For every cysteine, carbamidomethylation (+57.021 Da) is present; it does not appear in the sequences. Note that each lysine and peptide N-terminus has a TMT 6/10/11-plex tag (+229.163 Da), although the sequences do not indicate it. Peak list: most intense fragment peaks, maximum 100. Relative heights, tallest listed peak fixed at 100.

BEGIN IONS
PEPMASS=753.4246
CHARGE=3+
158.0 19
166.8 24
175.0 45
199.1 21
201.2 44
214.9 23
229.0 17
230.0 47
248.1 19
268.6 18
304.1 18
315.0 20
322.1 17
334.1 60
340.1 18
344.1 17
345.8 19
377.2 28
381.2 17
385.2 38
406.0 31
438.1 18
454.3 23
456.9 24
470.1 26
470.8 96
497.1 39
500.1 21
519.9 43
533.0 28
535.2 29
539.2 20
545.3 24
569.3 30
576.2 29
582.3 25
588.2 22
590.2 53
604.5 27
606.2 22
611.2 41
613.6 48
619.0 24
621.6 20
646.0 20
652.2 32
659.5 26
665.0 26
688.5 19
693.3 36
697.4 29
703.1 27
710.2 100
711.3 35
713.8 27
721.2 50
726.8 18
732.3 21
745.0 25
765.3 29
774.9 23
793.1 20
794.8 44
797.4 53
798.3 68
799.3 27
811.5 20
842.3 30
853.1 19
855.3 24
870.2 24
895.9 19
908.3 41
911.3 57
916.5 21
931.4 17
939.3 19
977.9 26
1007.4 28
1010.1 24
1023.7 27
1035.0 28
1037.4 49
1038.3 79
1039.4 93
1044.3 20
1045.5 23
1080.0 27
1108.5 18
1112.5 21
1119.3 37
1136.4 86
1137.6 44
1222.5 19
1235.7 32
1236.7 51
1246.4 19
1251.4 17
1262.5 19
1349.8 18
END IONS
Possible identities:
- LLGS[Phospho]LDEVVLLSPVPELR	high, 98%
Mods: phosphorylation on S4
Formula: C97[13C]4H174N22[15N]O32P
Calculated monoisotopic mass: 2257.2537 Da
Explained intensity: 22%
Backbone bonds with an ion: 6 of 17
From protein: Anaphase-promoting complex subunit 1 (ANAPC1, Q9H1A4)
Matched peaks:
175.0: y1
315.0: a1
569.3: b9-H3PO4++
582.3: b4-H3PO4
611.2: y11++
710.2: y6
711.3: y6 M+1
721.2: p-H3PO4+++
765.3: a5
774.9: b12++ or b13-H3PO4++
797.4: y7
908.3: b6
939.3: b7-H3PO4
1037.4: b7
1136.4: b8
1137.6: b8 M+1

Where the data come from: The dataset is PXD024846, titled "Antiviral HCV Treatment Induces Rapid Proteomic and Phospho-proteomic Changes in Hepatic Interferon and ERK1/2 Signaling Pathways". This one is from Homo sapiens. The study asks how the liver proteome and phosphoproteome change when chronic hepatitis C is treated with direct-acting antivirals. Paired liver biopsies from 8 patients, taken before and immediately after treatment, were TMT-labelled and analysed for global proteins and phosphopeptides. Sample details: material: liver biopsy; clinical group: chronic hepatitis C virus infection; treatment: before and after direct-acting antiviral therapy mixed in TMT plex. The mass spectrometer used for acquisition was Orbitrap Fusion. Fragment masses are of low resolution, good to about 0.5 m/z.